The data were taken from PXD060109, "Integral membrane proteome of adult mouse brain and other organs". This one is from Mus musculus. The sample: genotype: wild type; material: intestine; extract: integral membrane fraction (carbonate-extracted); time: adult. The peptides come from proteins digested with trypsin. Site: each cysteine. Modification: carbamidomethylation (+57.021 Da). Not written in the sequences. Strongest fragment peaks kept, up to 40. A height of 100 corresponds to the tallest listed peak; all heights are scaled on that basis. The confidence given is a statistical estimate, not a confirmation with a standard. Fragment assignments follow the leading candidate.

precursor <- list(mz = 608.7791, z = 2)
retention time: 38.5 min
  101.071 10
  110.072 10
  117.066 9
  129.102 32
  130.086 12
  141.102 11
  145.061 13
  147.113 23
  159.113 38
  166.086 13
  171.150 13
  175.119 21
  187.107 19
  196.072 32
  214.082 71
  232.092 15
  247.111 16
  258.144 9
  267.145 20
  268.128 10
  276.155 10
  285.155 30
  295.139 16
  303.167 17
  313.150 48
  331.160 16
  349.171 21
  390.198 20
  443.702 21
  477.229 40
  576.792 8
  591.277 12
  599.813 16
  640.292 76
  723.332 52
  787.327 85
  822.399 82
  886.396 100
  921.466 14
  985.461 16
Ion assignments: 886.396 = y7+, 787.327 = y6+, 822.399 = y7-CH4SO+, 640.292 = y5+, 214.082 = b3-H2O+, 723.332 = y6-CH4SO+, 313.150 = b4-H2O+, 477.229 = y4+, 159.113 = internal-SV-CO, 129.102 = y1-H2O+, 147.113 = y1+, 443.702 = y7++, 390.198 = y3+, 187.107 = internal-SV, 303.167 = a4+, 247.111 = internal-VM[Oxidation], 985.461 = y8+, 331.160 = b4+, 232.092 = b3+, 921.466 = y8-CH4SO+, 145.061 = b2+, 130.086 = y1-NH3+, 276.155 = y2+, 117.066 = a2+, 258.144 = y2-H2O+
Proposed peptide: GSSVVM[Oxidation]YSNEK
Match confidence: secure
Modifications: oxidation on M6
Calculated monoisotopic mass: 1215.5442 Da
Cleavages seen: 9 of 10
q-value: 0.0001
Taxon: Mus musculus
Residues the ladder does not order: G1-S2